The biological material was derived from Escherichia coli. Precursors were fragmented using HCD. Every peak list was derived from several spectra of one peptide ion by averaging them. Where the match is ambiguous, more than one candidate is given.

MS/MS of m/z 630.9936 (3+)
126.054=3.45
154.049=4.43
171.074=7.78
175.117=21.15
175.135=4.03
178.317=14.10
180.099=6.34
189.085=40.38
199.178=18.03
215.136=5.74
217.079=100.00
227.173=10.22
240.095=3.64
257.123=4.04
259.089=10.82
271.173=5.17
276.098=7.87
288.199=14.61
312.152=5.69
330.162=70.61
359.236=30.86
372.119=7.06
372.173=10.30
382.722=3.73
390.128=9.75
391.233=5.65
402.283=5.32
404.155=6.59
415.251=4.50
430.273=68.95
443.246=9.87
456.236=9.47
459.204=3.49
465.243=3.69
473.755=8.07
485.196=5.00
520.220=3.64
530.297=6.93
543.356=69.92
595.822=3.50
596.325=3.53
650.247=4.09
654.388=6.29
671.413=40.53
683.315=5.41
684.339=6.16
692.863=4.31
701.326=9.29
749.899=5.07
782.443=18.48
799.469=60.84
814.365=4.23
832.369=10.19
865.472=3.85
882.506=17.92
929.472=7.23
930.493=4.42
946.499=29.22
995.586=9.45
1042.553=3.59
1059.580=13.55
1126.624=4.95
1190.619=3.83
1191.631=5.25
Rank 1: SELIEEMLM[+15.9949]QQLAALR
Probability correct: 99%
Modifications: oxidation on M9
Monoisotopic mass: 1889.9591 Da
Bonds covered: 13 of 15
Protein match: Uncharacterized protein YbfE (ybfE, P0AAU7)
Residues: 77-92
Order not fixed by the main ion series: S1-E2
Explained peaks: 217.079 = b2, 330.162 = b3, 543.356 = y5, 430.273 = y4, 799.469 = y7, 671.413 = y6, 189.085 = a2, 359.236 = y3, 946.499 = y8, 175.117 = y1, 782.443 = y7-NH3, 199.178 = int. LI-CO, 882.506 = y8-CH4SO, 288.199 = y2, 1059.580 = y9, 259.089 = int. EE, 372.173 = int. IEE, 227.173 = int. LI, 832.369 = b7, 443.246 = b4, 390.128 = int. EEM, 995.586 = y9-CH4SO, 701.326 = b6, 473.755 = y8++, 276.098 = int. M[+15.9949]Q, 929.472 = y8-NH3, 372.119 = int. EEM-H2O, 530.297 = y9++, 404.155 = int. M[+15.9949]QQ, 654.388 = y6-NH3, 312.152 = b3-H2O, 683.315 = b6-H2O, 1191.631 = y10 13C, 271.173 = y2-NH3, 1126.624 = y10-CH4SO, 415.251 = a4, 814.365 = b7-H2O, 257.123 = int. QQ, 1190.619 = y10, 465.243 = y8-NH3++, 520.220 = int. MLM[+15.9949]Q, 1042.553 = y9-NH3, 596.325 = y10++ 13C, 595.822 = y10++